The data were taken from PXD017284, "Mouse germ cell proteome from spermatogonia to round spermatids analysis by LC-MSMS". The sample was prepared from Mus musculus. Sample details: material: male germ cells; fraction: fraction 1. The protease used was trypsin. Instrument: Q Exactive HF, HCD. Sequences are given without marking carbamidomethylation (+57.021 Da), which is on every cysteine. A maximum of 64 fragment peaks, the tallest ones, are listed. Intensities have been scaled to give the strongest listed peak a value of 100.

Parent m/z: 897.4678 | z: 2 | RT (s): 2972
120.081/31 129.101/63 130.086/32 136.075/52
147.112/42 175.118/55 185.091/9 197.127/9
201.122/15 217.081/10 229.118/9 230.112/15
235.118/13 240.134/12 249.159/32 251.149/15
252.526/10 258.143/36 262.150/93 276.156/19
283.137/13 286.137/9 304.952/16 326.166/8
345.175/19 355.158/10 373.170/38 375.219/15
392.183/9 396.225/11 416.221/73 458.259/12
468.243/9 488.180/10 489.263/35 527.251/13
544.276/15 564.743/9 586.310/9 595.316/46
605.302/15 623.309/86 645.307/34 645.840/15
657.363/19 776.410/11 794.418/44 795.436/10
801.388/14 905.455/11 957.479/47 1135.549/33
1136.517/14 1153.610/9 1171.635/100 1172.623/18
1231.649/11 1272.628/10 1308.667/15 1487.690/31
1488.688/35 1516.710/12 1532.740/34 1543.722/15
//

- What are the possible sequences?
  SN(deam)GLIHPANISTVNVEK (confidence 0.95)

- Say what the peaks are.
  - y_1, 147.112
- y_2, 276.156
- y_3, 375.219
- y_4, 489.263
- y_7, 776.410
- y_11, 1171.635
- y_11^2+, 586.310
- y_12, 1308.667
- b_4, 373.170
- b_6, 623.309
- b_9, 905.455
- y_1-18, 129.101
- y_1-17, 130.086
- y_2-18, 258.143
- y_11-18, 1153.610
- y_12-18^2+, 645.840
- b_4-18, 355.158
- b_5-18, 468.243
- b_6-18, 605.302
- b_11-18^2+, 544.276
- a_4, 345.175
- a_6, 595.316
- internal-PAN, 283.137
- internal-N(deam)GL, 286.137
- internal-PANI, 396.225